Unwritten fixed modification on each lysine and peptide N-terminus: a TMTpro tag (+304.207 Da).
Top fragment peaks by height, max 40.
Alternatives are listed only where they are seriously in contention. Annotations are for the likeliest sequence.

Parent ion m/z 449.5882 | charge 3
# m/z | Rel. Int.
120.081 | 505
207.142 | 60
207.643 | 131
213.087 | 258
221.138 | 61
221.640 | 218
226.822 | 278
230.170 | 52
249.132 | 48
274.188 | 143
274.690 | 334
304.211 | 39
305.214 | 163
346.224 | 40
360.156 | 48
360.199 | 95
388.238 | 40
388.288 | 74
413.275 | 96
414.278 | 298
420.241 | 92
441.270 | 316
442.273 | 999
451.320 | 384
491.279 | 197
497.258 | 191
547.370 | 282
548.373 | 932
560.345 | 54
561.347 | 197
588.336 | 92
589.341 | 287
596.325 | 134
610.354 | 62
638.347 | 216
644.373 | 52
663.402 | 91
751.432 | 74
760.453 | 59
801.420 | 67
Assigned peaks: y3+ 360.199, y4+ 497.258, y4++ 249.132, y5+ 596.325, b1+ 420.241, b2+ 491.279, b3+ 638.347, b4+ 751.432, a3+ 610.354, Imm-F 120.081, intact tag 305.214
Interpretation: DAFLVHNAR
ID confidence: 0.99
Lower-ranked matches: none
PTMs: only the fixed ones; Monoisotopic mass: 1345.7427 Da; Precursor mass error: +0.0 ppm; Intensity explained: 23%; Cleavages seen: 6 of 8; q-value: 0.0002; Observed mass: 1345.743 Da; Order taken from the database: N7-R9

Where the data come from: Peptides were produced with trypsin as the protease. Acquisition was done on Orbitrap Fusion Lumos.